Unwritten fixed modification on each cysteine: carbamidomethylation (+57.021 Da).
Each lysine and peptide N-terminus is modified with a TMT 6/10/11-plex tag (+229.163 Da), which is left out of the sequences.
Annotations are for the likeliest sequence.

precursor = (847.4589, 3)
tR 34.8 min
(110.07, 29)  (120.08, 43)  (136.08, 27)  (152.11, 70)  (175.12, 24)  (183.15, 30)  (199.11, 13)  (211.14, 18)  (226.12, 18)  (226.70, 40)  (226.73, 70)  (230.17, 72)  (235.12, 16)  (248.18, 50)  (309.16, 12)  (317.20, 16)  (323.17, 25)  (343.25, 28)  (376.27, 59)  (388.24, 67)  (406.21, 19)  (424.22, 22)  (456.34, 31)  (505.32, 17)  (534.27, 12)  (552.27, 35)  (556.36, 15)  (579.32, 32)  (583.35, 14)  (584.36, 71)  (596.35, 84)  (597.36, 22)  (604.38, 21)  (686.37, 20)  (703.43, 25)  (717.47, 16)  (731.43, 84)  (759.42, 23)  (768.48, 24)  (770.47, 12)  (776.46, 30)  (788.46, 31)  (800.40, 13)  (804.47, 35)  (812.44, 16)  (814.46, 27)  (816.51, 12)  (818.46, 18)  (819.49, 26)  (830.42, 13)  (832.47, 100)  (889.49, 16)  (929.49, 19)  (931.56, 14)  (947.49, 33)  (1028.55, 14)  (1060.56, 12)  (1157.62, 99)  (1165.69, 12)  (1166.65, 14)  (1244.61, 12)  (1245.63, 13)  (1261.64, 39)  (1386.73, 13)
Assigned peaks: y1 at 175.12, y5 at 596.35, y6 at 759.42, y8 at 947.49, y9 at 1060.56, y10 at 1157.62, y10²⁺ at 579.32, y12 at 1386.73, y18²⁺ at 1028.55, b1 at 317.20, b2 at 388.24, b4 at 584.36, b5 at 731.43, b6 at 832.47, b6-H2O at 814.46, a4 at 556.36, a5 at 703.43, a6 at 804.47, internal PL-CO at 183.15, internal TP at 199.11, internal PL at 211.14, internal PQ at 226.12, internal PPN at 309.16, internal PPQ at 323.17, internal TPPQ at 424.22, internal PPQTQ at 552.27, immonium F at 120.08, immonium Y at 136.08, whole tag at 230.17, y5 iso1 at 597.36
Candidate peptides: {"SAPVFTPPQTQPLTSYPPNLR": 0.99}
Modifications: only the fixed ones | Molecular formula: C114[13C]4H183N28[15N]O33 | Calculated mass: 2539.3638 Da | Mass error: -3.5 ppm | Intensity explained: 57% | Bond coverage: 13 of 20 | Precursor neutral mass: 2539.355 Da | Order not fixed by the main ion series: P7-Q9, T10-Q11, T14-S15, P17-L20

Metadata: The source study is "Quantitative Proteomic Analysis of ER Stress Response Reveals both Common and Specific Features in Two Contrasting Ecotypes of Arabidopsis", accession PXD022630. Sample origin: Arabidopsis thaliana. Digestion of the proteins employed trypsin. Setup: Q Exactive, HCD.